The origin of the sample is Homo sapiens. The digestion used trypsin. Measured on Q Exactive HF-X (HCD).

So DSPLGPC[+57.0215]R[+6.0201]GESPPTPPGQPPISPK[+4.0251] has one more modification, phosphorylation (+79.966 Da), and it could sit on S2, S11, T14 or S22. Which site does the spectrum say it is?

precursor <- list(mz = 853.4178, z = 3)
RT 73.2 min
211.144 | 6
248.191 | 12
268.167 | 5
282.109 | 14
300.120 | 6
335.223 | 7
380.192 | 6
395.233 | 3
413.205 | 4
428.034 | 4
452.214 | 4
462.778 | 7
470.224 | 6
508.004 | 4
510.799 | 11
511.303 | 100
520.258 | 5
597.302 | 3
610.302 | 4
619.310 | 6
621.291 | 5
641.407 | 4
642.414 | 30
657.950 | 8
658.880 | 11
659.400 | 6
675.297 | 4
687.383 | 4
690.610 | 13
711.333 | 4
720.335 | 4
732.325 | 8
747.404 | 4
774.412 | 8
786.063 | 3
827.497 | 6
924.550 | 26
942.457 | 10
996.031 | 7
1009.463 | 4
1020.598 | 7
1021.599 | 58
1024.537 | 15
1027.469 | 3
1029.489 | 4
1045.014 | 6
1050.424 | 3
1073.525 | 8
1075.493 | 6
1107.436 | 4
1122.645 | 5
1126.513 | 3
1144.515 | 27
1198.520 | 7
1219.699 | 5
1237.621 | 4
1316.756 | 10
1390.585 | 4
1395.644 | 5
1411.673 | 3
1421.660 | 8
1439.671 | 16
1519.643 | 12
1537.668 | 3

The modification is on S11: DSPLGPC[+57.0215]R[+6.0201]GES[+79.9663]PPTPPGQPPISPK[+4.0251]. A modification at S11 accounts for y13++ at 658.880, y12 at 1219.699 and y13 at 1316.756, whereas one at T14 does not. The signal assigned to y19++ at 1045.014, y20++ at 1073.525 and b10 at 1075.493 is compatible with S11 and not with S2. Agreement with y10++ at 511.303, y6 at 642.414 and y10 at 1021.599 is found for S11 but not for S22.

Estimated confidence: 99%
Assignments: 211.14 -> int. PL, 248.19 -> y2, 268.17 -> int. PLG, 282.11 -> b3-H2O, 300.12 -> b3, 335.22 -> y3, 380.19 -> int. PPGQ, 413.21 -> b4, 452.21 -> b5-H2O, 462.78 -> y9++, 470.22 -> b5, 511.30 -> y10++, 621.29 -> b12-H3PO4++, 642.41 -> y6, 658.88 -> y13++, 720.34 -> b14-H3PO4++, 786.06 -> y22+++, 827.50 -> y8, 924.55 -> y9, 996.03 -> y19-H3PO4++, 1021.60 -> y10, 1024.54 -> y20-H3PO4++, 1045.01 -> y19++, 1073.53 -> y20++, 1075.49 -> b10, 1122.65 -> y11, 1144.52 -> b11-H3PO4, 1219.70 -> y12, 1316.76 -> y13, 1439.67 -> b14-H3PO4, 1519.64 -> b14-H2O